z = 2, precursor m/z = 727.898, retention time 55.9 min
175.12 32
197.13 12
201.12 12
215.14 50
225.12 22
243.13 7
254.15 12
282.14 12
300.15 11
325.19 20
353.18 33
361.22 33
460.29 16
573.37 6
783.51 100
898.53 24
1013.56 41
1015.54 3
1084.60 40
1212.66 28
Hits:
1. ELGAADDPLLVSVR (0.99)
Mods: none; Elemental formula: C63H107N17O22; Share of listed intensity explained: 88%; Backbone bonds with an ion: 10 of 13; Order not fixed by the main ion series: E1-L2, P8-L9, S12-V13
Peak assignments:
- y1+, 175.12
- a2+, 215.14
- b2-H2O+, 225.12
- b2+, 243.13
- b3-H2O+, 282.14
- b3+, 300.15
- b4-H2O+, 353.18
- y3+, 361.22
- y4+, 460.29
- y5+, 573.37
- y7+, 783.51
- y8+, 898.53
- y9+, 1013.56
- y10+, 1084.60
- y12+, 1212.66

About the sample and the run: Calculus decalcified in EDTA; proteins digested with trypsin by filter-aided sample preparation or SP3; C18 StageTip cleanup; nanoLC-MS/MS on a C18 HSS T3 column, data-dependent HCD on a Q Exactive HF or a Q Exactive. Sample conditions: organism: Homo sapiens; material: dental calculus (ancient). The peptides come from proteins digested with trypsin. The mass spectrometer used for acquisition was Q Exactive HF.